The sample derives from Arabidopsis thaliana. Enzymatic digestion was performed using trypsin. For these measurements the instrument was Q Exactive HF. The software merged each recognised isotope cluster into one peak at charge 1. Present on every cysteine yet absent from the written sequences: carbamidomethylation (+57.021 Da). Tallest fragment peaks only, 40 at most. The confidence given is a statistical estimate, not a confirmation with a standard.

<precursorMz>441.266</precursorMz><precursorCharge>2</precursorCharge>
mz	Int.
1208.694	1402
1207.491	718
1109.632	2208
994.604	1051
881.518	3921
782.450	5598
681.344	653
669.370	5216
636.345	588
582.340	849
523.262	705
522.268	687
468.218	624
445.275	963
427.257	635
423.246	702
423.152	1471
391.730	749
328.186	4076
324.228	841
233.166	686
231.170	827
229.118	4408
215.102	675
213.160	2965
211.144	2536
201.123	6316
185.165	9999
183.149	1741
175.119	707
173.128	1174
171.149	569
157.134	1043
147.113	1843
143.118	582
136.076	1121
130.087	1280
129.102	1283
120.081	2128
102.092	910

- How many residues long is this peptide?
  Its length is 8 residues.

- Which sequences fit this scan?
  1) VLSHQGIK, fairly confident, 90%

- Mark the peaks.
  y1-H2O at 129.102; y1-NH3 at 130.087; y1 at 147.113; a2 at 185.165; b2 at 213.160; y7++ at 391.730; y4 at 445.275; y5 at 582.340; y6 at 669.370; y7 at 782.450; parent at 881.518

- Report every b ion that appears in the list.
  b2.

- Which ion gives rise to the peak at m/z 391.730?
  m/z: 391.730 | Ion: y7++ | Description: the last 7 residues (LSHQGIK), charge 2+

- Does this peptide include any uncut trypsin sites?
  Zero.

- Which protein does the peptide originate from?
  Acetyl-CoA carboxylase 1 (ACC1, Q38970), residues 946 to 953; number of other genes with the same peptide: 3.